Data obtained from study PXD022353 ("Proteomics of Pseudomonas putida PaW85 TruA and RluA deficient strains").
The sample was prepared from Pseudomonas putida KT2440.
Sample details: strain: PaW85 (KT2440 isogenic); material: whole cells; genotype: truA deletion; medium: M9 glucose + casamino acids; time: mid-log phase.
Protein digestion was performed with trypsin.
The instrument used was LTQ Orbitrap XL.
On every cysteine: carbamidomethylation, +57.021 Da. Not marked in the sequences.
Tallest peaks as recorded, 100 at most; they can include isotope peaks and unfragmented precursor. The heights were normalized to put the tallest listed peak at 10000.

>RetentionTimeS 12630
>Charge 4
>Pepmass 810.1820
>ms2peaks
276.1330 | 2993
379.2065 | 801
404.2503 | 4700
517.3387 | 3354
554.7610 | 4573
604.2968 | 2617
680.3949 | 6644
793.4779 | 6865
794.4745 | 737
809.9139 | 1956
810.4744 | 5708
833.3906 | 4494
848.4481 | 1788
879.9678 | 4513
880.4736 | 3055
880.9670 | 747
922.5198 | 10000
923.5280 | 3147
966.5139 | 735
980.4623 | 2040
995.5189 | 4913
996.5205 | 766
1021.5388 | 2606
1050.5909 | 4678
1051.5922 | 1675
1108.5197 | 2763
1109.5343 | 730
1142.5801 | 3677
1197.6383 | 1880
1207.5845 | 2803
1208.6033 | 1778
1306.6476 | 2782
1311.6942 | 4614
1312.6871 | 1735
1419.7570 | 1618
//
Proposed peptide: LQHYYQFQVVLKPNPANFQELYLGSLK
Estimated confidence: 99%
Close rivals: none close
Modifications: none; Elemental formula: C154H229N37O40; Calculated monoisotopic mass: 3236.7023 Da; Error: -1.0 ppm; Bond coverage: 16 of 26; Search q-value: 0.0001; Order not shown by the fragments: L1-H3, Y4-Q6, K12-N14, P15-A16, G24-K27
Peak identities: 922.5198 (y_8), 793.4779 (y_7), 680.3949 (y_6), 404.2503 (y_4), 1050.5909 (y_9), 1311.6942 (y_11), 554.7610 (b_8^2+), 879.9678 (b_14^2+), 833.3906 (b_6), 517.3387 (y_5), 923.5280 (y_8 iso1), 880.4736 (b_14^2+ iso1), 276.1330 (QF internal), 1207.5845 (b_9), 1306.6476 (b_10), 1108.5197 (b_8), 604.2968 (b_9^2+), 980.4623 (b_7), 1197.6383 (y_10), 1312.6871 (y_11 iso1), 1051.5922 (y_9 iso1), 1419.7570 (b_11), 379.2065 (b_3), 794.4745 (y_7 iso1), 966.5139 (y_17^2+)